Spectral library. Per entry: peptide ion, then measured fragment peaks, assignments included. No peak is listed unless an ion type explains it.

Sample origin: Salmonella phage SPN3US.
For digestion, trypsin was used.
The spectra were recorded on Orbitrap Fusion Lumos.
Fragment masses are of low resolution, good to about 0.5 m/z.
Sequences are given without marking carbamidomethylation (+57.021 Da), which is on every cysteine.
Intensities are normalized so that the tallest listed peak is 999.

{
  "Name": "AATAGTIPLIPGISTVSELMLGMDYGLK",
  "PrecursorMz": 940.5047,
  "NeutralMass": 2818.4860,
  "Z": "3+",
  "peaks": {"147.17": [191, "y1"],"226.09": [113, "b3-H2O"],"244.12": [88, "b3"],"260.21": [85, "y2"],"297.17": [147, "b4-H2O"],"317.21": [301, "y3"],"372.18": [90, "b5"],"455.16": [518, "b6-H2O or b10^2"],"473.16": [163, "b6"],"480.23": [534, "y4"],"558.29": [109, "a7"],"568.23": [907, "b7-H2O"],"569.22": [246, "b7-H2O+i"],"586.23": [318, "b7"],"595.21": [217, "y5"],"726.27": [218, "y6"],"778.35": [160, "b9-H2O"],"783.25": [999, "y7"],"784.27": [387, "y7+i"],"796.36": [82, "b9"],"891.43": [255, "b10-H2O"],"892.39": [123, "b10-H2O+i"],"896.31": [450, "y8"],"897.28": [174, "y8+i"],"909.36": [125, "b10"],"956.38": [169, "y18^2"],"1027.36": [353, "y9"],"1028.37": [208, "y9+i"],"1140.39": [150, "y10"],"1141.46": [91, "y10+i"],"1356.48": [162, "y12"],"1357.45": [104, "y12+i"]}
}
ID confidence: 99%

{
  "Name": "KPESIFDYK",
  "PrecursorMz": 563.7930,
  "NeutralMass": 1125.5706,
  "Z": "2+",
  "peaks": {"120.13": [260, "Imm-F"],"129.03": [898, "y1-H2O"],"136.09": [413, "Imm-Y"],"147.14": [530, "y1"],"209.17": [123, "b2-NH3"],"226.18": [220, "b2"],"310.13": [999, "y2"],"337.12": [133, "b3-H2O"],"355.20": [108, "b3"],"425.21": [131, "y3"],"499.66": [139, "y8^2"],"537.32": [88, "b5-H2O"],"572.26": [239, "y4"],"772.28": [244, "y6"],"799.30": [94, "b7-H2O"],"800.33": [119, "b7-NH3"],"817.32": [415, "b7"],"901.37": [227, "y7"],"980.41": [104, "b8"],"998.41": [484, "y8"]}
}
ID confidence: 99%

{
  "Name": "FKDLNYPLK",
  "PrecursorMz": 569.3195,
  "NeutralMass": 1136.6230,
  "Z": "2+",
  "peaks": {"129.14": [999, "y1-H2O"],"136.16": [272, "Imm-Y"],"147.18": [271, "y1"],"276.22": [101, "b2"],"339.21": [108, "y3-H2O"],"357.28": [467, "y3"],"495.88": [175, "y8^2"],"520.27": [127, "y4"],"560.47": [179, "precursor-H2O^2"],"600.26": [99, "b5-H2O"],"634.30": [93, "y5"],"747.42": [116, "y6"],"781.40": [111, "b6"],"862.46": [488, "y7"]}
}
ID confidence: 99%

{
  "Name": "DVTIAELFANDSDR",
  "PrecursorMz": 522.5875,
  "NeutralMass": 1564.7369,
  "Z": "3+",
  "peaks": {"120.14": [654, "Imm-F"],"157.21": [92, "y1-H2O"],"175.11": [184, "y1"],"187.19": [999, "a2"],"197.19": [65, "b2-H2O"],"215.13": [255, "b2"],"298.13": [112, "b3-H2O"],"316.20": [107, "b3"],"359.30": [77, "y3-H2O"],"377.26": [189, "y3"],"411.30": [87, "b4-H2O"],"429.22": [109, "b4"],"492.22": [162, "y4"],"500.43": [101, "b5"],"589.21": [77, "y5-NH3"],"606.27": [385, "y5"],"607.27": [120, "y5+i"],"629.35": [70, "b6"],"660.35": [70, "y6-NH3"],"677.35": [416, "y6"],"678.31": [157, "y6+i"],"742.42": [79, "b7"],"824.36": [223, "y7"],"825.34": [118, "y7+i"],"937.44": [73, "y8"]}
}
ID confidence: 99%

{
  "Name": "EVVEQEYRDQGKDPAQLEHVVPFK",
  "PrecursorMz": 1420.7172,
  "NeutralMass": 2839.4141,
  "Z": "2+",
  "peaks": {"110.13": [136, "Imm-H"],"373.21": [183, "y3-H2O"],"391.29": [783, "y3"],"457.31": [134, "b4"],"490.41": [534, "y4"],"589.33": [239, "y5"],"726.49": [380, "y6"],"731.37": [136, "b12^2"],"855.53": [162, "y7"],"1096.59": [163, "y9"],"1126.65": [522, "b19^2"],"1148.42": [345, "b9"],"1176.08": [648, "b20^2"],"1264.77": [999, "y11"],"1265.79": [242, "y11+i"],"1362.74": [210, "y12-NH3"],"1576.66": [330, "b13"]}
}
ID confidence: 99%